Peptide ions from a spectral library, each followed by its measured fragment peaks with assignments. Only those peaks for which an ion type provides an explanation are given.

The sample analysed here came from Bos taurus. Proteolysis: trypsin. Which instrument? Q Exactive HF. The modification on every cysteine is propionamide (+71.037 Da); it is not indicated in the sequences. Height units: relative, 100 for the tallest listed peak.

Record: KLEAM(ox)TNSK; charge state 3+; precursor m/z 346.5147
74.060  12 <y1²⁺>
84.045  27 <Imm-E-H2O>
84.081  100 <Imm-K-NH3>
86.097  35 <Imm-L/I>
101.107  6 <a1>
102.055  8 <Imm-E>
104.053  5 <Imm-M>
129.102  59 <y1-H2O>
130.086  6 <y1-NH3>
147.113  23 <y1>
216.116  9 <y4-H2O²⁺>
216.136  8 <y2-H2O>
234.144  30 <y2>
242.187  8 <b2>
331.159  12 <y3-NH3>
348.188  26 <y3>
354.202  6 <b3-NH3>
371.228  10 <b3>
424.257  6 <b4-H2O>
425.241  6 <b4-NH3>
431.226  7 <y4-H2O>
442.265  29 <b4>
449.236  24 <y4>
Probability: 99%

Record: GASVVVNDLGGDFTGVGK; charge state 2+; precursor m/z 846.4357
120.081  39 <Imm-F>
204.135  75 <y2>
216.097  31 <b3>
287.170  31 <a4>
297.156  86 <b4-H2O>
315.166  95 <b4>
396.225  83 <b5-H2O>
414.237  49 <b5>
461.272  29 <y5>
608.341  49 <y6>
780.386  35 <y8>
837.411  92 <y9>
950.497  63 <y10>
1065.521  47 <y11>
1179.560  88 <y12>
1278.630  100 <y13>
Probability: 99%

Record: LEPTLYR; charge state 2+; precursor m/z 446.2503
70.065  52 <Imm-P>
74.060  7 <Imm-T>
84.044  7 <Imm-E-H2O>
86.097  100 <Imm-L/I>
102.055  15 <Imm-E>
136.076  7 <Imm-Y>
175.119  14 <y1>
215.139  67 <a2>
243.133  27 <b2>
325.187  74 <y5²⁺>
338.184  8 <y2>
451.265  12 <y3>
552.312  26 <y4>
649.366  60 <y5>
Probability: 99%